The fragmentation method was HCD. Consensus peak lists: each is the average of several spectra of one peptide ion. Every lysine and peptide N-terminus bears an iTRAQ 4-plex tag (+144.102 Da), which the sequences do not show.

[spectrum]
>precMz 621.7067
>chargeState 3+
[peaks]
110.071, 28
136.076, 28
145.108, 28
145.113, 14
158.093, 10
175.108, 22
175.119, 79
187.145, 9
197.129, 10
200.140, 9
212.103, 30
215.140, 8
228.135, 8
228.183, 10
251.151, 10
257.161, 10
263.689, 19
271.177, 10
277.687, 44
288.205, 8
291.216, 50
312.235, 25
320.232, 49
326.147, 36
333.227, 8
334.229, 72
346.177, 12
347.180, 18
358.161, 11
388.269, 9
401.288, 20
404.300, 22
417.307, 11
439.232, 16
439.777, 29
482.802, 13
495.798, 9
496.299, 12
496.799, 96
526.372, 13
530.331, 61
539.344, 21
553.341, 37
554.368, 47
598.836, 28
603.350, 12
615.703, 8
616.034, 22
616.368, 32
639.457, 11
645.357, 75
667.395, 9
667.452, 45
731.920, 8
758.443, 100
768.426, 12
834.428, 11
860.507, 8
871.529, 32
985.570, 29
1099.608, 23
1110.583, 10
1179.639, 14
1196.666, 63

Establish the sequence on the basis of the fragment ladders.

Precursor at m/z 621.7067 and 3+, hence neutral mass 1862.098 Da.

Reading the y ions from the C-terminus, with water plus a proton (19.018) as the start:
y1 175.119: +156.101 = R
y2 288.205: +113.086 = L/I
y3 401.288: +113.083 = L/I
y4 530.331: +129.043 = E
y5 645.357: +115.026 = D
y6 758.443: +113.086 = L/I
y7 871.529: +113.086 = L/I
y8 985.570: +114.041 = N
y9 1099.608: +114.038 = N
y10 1196.666: +97.058 = P
Step from the final y ion to the whole peptide (MH+): 666.44 = a gap, left open

Reading from the N-terminal end, the b series starts at a proton (1.007):
b1 417.307: +416.300 = K(+144.10) with the terminal +144.10
b2 554.368: +137.061 = H
b3 667.452: +113.084 = L/I

Matched peptide: KHLPNNLLDELLR. Calculated mass: 1862.098 Da. The masses do not tell L from I, so that choice is not read from the ladders.

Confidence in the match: near certain, 99%
Ion assignments: y1 (175.119), y2 (288.205), y3 (401.288), y4 (530.331), y5 (645.357), y6 (758.443), y7 (871.529), y8 (985.570), y9 (1099.608), y10 (1196.666), y10++ (598.836), b1 (417.307), b2 (554.368), b2++ (277.687), b3 (667.452), b3++ (334.229), b5++ (439.777), b6++ (496.799), b7++ (553.341), b9++ (667.395), b10++ (731.920), y1-NH3 (158.093), y2-NH3 (271.177), y10-NH3 (1179.639), a2 (526.372), a3 (639.457), precursor-H2O+++ (615.703), precursor-NH3+++ (616.034), internal-NL-CO (200.140), internal-PN (212.103), internal-NL (228.135), internal-HL (251.151), internal-PNN (326.147), internal-LDE (358.161), internal-LPNN (439.232), H immonium (110.071), tag ion (145.108), precursor-NH3+++ isotope (616.368)